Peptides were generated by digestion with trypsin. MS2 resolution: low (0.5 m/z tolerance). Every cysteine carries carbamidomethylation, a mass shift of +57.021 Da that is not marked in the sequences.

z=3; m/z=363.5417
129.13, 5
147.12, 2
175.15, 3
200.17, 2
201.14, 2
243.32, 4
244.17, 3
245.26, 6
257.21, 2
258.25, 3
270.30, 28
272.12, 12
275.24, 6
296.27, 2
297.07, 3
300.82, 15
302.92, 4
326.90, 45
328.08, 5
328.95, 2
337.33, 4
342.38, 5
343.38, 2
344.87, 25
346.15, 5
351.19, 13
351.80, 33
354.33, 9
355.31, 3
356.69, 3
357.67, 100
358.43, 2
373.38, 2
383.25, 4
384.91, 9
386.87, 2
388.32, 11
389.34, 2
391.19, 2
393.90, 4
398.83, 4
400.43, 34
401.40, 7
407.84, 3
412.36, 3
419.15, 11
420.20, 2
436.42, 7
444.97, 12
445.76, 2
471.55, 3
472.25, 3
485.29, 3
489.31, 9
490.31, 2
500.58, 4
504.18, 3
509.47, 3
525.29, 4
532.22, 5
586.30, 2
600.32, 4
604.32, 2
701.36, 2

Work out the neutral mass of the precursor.
Neutral mass = 3 × (m/z − 1.00728) = 1087.603 Da.

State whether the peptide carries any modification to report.
None to report.

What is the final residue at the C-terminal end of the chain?
That is lysine (K).

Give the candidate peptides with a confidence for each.
AKVWDTIQK
Est. probability: 99%

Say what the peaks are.
147.12 y1
200.17 b2
275.24 y2
300.82 b5 2+
351.19 b6 2+
357.67 precursor-H2O 3+
388.32 y3
389.34 y3 isotope
485.29 b4
489.31 y4
490.31 y4 isotope
600.32 b5
604.32 y5
701.36 b6

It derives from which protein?
Tetraspanin (CGI_10010785, K1QBC6), residues 133 to 141 (other genes whose proteins hold it: 2).